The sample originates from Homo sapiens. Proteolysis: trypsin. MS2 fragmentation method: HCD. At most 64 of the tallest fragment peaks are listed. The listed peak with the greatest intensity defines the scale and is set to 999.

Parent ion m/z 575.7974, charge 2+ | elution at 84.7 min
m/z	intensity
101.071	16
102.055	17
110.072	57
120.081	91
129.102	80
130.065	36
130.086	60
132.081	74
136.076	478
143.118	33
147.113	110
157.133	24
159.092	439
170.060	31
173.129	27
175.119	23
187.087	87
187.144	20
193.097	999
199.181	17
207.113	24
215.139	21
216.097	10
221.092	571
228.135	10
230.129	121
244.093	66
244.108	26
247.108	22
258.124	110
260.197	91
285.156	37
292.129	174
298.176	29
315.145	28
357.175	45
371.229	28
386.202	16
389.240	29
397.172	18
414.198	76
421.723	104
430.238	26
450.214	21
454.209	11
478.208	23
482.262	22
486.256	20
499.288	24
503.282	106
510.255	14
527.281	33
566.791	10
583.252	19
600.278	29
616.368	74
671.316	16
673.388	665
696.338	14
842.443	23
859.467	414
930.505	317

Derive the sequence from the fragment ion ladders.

The precursor m/z of 575.7974 at charge 2+ translates to a neutral mass of 1149.580 Da.

Stepping through the y ions from the C-terminus, beginning from water plus a proton (19.018):
y1 147.113: +128.095 = K
y2 260.197: +113.084 = L/I
y3 389.240: +129.043 = E
y4 503.282: +114.042 = N
y5 616.368: +113.086 = L/I
y6 673.388: +57.020 = G
y7 859.467: +186.079 = W
y8 930.505: +71.038 = A
Gap between the last y ion and the whole peptide (MH+): 220.08 = a gap (could be G + Y, in either order)

b series from the N-terminal end, starting value H+ (1.007):
b2 221.092: +220.085 = a gap (could be G + Y, in either order)
b3 292.129: +71.037 = A
b4 478.208: +186.079 = W

That gives (220.085 Da)AWGLNELK; these steps do not settle the rest. L = Leu or Ile.

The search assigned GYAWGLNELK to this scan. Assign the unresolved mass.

- GY: calculated 220.085, observed 220.085
The peptide's calculated mass is 1149.582 Da.

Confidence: confident
Peak annotations: a2 = 193.10, y6 = 673.39, b2 = 221.09, Y immonium = 136.08, W immonium = 159.09, y7 = 859.47, y8 = 930.51, b3 = 292.13, internal AW-28 = 230.13, y1 = 147.11, internal AW = 258.12, y4 = 503.28, y7-17^2+ = 421.72, y2 = 260.20, y1-18 = 129.10, internal GLNE = 414.20, y5 = 616.37, internal NE = 244.09, y1-17 = 130.09, internal LNE = 357.18, internal GLN = 285.16, y3 = 389.24, y3-18 = 371.23, internal AWG = 315.15, internal WG = 244.11, y7^2+ = 430.24, b4 = 478.21, y7-17 = 842.44, a4 = 450.21, y4-17 = 486.26, E immonium = 102.06, internal NE-28 = 216.10, internal LN = 228.14, parent-18^2+ = 566.79